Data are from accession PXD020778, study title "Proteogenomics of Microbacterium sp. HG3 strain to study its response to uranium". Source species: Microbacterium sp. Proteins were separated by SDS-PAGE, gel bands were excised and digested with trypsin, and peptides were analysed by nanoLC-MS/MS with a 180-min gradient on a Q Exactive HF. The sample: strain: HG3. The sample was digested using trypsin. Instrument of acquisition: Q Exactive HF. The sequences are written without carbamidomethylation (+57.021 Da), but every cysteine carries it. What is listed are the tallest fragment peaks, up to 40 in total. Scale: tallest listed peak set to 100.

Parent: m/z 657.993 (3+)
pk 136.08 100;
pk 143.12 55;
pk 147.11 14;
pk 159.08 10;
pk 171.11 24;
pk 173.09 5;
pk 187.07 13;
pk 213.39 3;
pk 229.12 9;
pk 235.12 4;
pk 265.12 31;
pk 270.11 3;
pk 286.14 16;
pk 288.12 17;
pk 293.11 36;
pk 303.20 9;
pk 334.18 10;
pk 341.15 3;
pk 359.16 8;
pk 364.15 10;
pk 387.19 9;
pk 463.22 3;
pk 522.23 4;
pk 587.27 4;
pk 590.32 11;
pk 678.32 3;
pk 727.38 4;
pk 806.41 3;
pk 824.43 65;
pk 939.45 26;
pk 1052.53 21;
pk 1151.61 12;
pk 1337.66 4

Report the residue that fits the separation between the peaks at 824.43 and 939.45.
With a residue mass of 115.03, aspartate (D) matches the gap of 115.02.

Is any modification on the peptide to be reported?
Negative.

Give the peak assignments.
m/z 136.08: imm. Y
m/z 143.12: a2
m/z 147.11: y1
m/z 159.08: TG internal
m/z 171.11: b2
m/z 173.09: AT internal
m/z 187.07: GE internal
m/z 229.12: EV internal
m/z 235.12: PH internal
m/z 265.12: YE-CO internal
m/z 270.11: TGE-H2O internal
m/z 286.14: GEV internal
m/z 288.12: TGE internal
m/z 293.11: YE internal
m/z 303.20: y3
m/z 334.18: b3
m/z 359.16: EATG internal
m/z 364.15: YEA internal
m/z 387.19: TGEV internal
m/z 463.22: b4
m/z 522.23: PHTAD internal
m/z 590.32: y6
m/z 727.38: y7
m/z 806.41: y8-H2O
m/z 824.43: y8
m/z 939.45: y9
m/z 1052.53: y10
m/z 1151.61: y11
m/z 1337.66: y13

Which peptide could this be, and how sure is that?
AVYEATGEVIDPHTADGVK [confident]